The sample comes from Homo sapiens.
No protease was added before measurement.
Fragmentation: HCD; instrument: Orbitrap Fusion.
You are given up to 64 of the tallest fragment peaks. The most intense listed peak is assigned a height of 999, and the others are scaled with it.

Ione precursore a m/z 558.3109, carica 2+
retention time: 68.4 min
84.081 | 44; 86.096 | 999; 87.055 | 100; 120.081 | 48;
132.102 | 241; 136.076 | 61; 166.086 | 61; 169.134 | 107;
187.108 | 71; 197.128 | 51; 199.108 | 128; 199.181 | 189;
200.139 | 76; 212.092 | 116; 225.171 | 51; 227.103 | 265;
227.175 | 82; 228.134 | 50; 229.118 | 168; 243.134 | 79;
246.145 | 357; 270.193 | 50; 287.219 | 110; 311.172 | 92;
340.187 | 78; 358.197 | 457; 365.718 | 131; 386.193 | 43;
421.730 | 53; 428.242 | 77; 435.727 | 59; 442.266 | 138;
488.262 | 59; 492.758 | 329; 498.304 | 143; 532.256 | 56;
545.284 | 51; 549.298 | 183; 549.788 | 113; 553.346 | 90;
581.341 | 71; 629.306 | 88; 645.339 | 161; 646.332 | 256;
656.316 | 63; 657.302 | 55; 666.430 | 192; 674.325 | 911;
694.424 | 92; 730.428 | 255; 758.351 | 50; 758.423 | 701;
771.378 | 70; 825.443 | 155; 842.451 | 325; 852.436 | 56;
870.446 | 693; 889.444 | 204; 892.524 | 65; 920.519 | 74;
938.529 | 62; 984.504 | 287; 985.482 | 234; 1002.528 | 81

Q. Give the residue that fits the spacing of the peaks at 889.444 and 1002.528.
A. A difference of 113.084 is observed; it matches leucine or isoleucine (L/I), residue mass 113.084.

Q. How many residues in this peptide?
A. Length: 9 residues.

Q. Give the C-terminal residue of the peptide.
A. Residue: leucine or isoleucine (L/I).

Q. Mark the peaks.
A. {"L/I immonium": 86.096, "y1": 132.102, "internal PE-CO": 199.108, "a2": 199.181, "internal PE": 227.103, "b2": 227.175, "internal LD": 229.118, "y2-H2O": 243.134, "y3-H2O": 340.187, "y3": 358.197, "b7^2": 428.242, "b8^2": 492.758, "b4": 498.304, "internal LDRM(ox)": 532.256, "b5-CH4SO": 581.341, "b5": 645.339, "b6-CH4SO": 694.424, "a6": 730.428, "b6": 758.423, "y7-CH4SO": 825.443, "y7": 889.444, "b8-CH4SO": 920.519, "y8-CH4SO": 938.529, "y8": 1002.528}

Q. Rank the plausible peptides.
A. ILDRM(ox)LPEL
Probability correct: 99%

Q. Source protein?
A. Lymphoid-specific helicase (HELLS, Q9NRZ9), residues 603 to 611.

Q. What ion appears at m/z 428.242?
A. It is b7^2 at m/z 428.242: the first 7 residues (ILDRMLP), charge 2+.

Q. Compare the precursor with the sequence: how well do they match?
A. The theoretical value, m/z 558.3101, yields a relative error of +1.4 ppm.

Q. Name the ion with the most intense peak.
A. m/z 86.096 is due to L/I immonium, that is, the immonium ion of leucine or isoleucine.